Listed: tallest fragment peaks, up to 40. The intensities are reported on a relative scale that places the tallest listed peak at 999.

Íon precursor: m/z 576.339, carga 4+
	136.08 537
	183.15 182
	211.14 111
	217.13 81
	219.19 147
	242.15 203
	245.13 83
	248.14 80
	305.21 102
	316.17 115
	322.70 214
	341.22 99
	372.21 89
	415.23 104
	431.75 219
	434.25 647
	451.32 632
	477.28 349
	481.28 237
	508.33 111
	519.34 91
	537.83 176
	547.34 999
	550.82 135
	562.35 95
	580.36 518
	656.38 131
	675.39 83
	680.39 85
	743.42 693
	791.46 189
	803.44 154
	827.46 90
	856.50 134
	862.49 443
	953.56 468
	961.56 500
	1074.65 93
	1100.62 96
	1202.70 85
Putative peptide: [iTRAQ8plex]-EIPFAVIQFPLYEK[iTRAQ8plex]
Confidence: secure
Could also be: -
Intensity explained: 83%; Backbone bonds with an ion: 12 of 13; Taxon: Phaeodactylum tricornutum; Residues the ladder does not order: P3-F4
Fragment ions: imm Y 136.08, int. IP-CO 183.15, int. IP 211.14, int. PF-CO 217.13, int. IQ 242.15, int. PF 245.13, whole tag 305.21, int. PFA 316.17, int. VIQ 341.22, y3++ 372.21, int. PFAV 415.23, b1 434.25, y1 451.32, y5++ 477.28, a2 519.34, b2 547.34, y6++ 550.82, y2-H2O 562.35, y2 580.36, int. PFAVIQ 656.38, y3 743.42, b4 791.46, y4 856.50, b5 862.49, y5 953.56, b6 961.56, b7 1074.65, y6 1100.62, b8 1202.70

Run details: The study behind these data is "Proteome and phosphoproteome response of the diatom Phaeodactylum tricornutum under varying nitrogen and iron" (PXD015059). The biological material was derived from Phaeodactylum tricornutum. Sample details: material: cells. Proteins were subjected to digestion with trypsin. Mass spectrometer used: LTQ Orbitrap Velos.